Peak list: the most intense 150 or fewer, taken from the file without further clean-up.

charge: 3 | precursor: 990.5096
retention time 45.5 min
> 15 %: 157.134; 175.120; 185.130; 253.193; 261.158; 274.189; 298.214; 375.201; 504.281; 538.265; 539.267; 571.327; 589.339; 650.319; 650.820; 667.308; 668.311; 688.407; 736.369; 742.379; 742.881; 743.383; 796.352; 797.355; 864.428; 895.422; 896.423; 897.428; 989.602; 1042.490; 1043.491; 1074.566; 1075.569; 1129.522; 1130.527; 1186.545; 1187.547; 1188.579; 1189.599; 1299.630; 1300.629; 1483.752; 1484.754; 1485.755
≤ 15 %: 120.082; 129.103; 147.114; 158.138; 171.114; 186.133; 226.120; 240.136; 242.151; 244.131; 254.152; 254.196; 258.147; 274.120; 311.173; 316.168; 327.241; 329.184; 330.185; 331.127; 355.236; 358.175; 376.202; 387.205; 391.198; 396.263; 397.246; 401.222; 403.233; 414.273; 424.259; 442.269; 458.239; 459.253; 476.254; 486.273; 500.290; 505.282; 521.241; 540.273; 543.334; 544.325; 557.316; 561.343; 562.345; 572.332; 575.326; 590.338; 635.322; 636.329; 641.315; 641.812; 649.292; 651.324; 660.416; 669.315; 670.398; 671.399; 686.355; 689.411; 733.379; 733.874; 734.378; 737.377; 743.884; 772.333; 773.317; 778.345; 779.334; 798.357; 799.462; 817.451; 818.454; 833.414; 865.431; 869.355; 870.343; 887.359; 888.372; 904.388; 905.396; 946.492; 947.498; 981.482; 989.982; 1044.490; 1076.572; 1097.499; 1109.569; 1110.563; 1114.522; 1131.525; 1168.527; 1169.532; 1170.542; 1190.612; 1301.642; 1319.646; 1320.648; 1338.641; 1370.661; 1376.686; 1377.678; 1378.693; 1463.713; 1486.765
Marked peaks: 120.082 is immonium F, 129.103 is y1-H2O, 147.114 is y1, 157.134 is int LA-CO, 158.138 is int LA-CO isotope, 171.114 is int LG, 185.130 is int LA, 186.133 is int LA isotope, 240.136 is int LGS-H2O, 242.151 is int ALG, 244.131 is y2-NH3, 258.147 is int LGS, 261.158 is y2, 274.120 is int WS, 298.214 is int LAL, 329.184 is int ALGS, 330.185 is int ALGS isotope, 355.236 is int LALG, 358.175 is y3-NH3, 375.201 is y3, 376.202 is y3 isotope, 391.198 is int GSFV, 521.241 is y4-NH3, 538.265 is y4, 539.267 is y4 isotope, 540.273 is y4 2nd isotope, 641.315 is y11-H2O(2+), 641.812 is y11-H2O(2+) isotope, 649.292 is y5-H2O, 650.319 is y11(2+), 650.820 is y11(2+) isotope, 651.324 is y11(2+) 2nd isotope, 667.308 is y5, 668.311 is y5 isotope, 669.315 is y5 2nd isotope, 733.379 is y13-H2O(2+), 733.874 is y13-H2O(2+) isotope, 734.378 is y13-H2O(2+) 2nd isotope, 742.379 is y13(2+), 742.881 is y13(2+) isotope, 743.383 is y13(2+) 2nd isotope, 743.884 is y13(2+) 3rd isotope, 778.345 is y6-H2O, 796.352 is y6, 797.355 is y6 isotope, 798.357 is y6 2nd isotope, 895.422 is y7, 896.423 is y7 isotope, 897.428 is y7 2nd isotope, 1042.490 is y8, 1043.491 is y8 isotope, 1044.490 is y8 2nd isotope, 1129.522 is y9, 1130.527 is y9 isotope, 1131.525 is y9 2nd isotope, 1168.527 is y10-H2O, 1169.532 is y10-H2O isotope, 1170.542 is y10-H2O 2nd isotope, 1186.545 is y10, 1187.547 is y10 isotope, 1299.630 is y11, 1300.629 is y11 isotope, 1301.642 is y11 2nd isotope, 1370.661 is y12, 1483.752 is y13, 1484.754 is y13 isotope, 1485.755 is y13 2nd isotope, 1486.765 is y13 3rd isotope
Top candidate: (carb)-N(deam)WSVRPDKRFRLALGSFVEEYNNK
Reliability: 0.98
PTMs: carbamylation on the N-terminus and deamidation on N1 | Chemical formula: C133H201N39O39 | Calculated mass: 2968.4944 Da | Precursor mass error: +4.2 ppm | Source protein: DDB1- and CUL4-associated factor 7 (DCAF7, P61962) | Residues: 23-46 | Organism: Homo sapiens | Neutral mass: 2968.507 Da | Order not fixed by the main ion series: N1-R11

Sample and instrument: Sample from Homo sapiens. Which fragmentation method? HCD.